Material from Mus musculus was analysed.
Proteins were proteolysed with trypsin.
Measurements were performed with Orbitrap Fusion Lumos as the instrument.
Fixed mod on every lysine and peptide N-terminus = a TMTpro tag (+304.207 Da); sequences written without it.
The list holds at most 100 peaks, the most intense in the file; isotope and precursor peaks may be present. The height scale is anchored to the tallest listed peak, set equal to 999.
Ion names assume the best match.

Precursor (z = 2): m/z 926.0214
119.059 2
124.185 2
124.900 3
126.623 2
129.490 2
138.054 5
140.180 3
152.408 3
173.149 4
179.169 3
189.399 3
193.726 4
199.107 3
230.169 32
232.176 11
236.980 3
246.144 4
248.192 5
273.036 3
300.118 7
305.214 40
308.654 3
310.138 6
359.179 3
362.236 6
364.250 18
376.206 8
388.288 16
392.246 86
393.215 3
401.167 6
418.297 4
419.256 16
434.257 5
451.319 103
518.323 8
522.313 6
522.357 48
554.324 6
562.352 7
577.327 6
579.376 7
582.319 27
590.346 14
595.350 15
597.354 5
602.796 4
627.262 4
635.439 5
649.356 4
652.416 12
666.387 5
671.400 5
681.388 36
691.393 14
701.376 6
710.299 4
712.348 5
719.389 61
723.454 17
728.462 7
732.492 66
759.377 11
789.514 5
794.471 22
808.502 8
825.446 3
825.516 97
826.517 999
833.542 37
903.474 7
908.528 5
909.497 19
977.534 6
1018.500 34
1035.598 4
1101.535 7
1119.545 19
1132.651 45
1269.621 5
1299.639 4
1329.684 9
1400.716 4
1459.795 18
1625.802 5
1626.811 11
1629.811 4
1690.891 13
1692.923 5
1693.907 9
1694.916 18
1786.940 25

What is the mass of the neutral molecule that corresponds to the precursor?
First m/z − 1.00728, then × 2: 1850.028 Da.

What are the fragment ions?
451.319 y1 | 522.357 y2 | 635.439 y3 | 732.492 y4 | 833.542 y5 | 1035.598 y7 | 1132.651 y8 | 1459.795 y11 | 392.246 b1 | 590.346 b3 | 719.389 b4 | 903.474 b6 | 1018.500 b7 | 1119.545 b8 | 1329.684 b10 | 1400.716 b11 | 701.376 b4-H2O | 1101.535 b8-H2O | 364.250 a1 | 562.352 a3 | 691.393 a4 | 300.118 int(PSD) | 401.167 int(PSDT) | 627.262 int(PTEPSD) | 305.214 whole tag

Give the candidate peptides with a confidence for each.
SPTEPSDTPIAK
Confidence: almost certain

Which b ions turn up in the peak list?
b1, b3, b4, b6, b7, b8, b10 and b11.

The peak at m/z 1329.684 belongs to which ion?
At m/z 1329.684 the ion is b10, which denotes the first 10 residues (SPTEPSDTPI), charge 1+.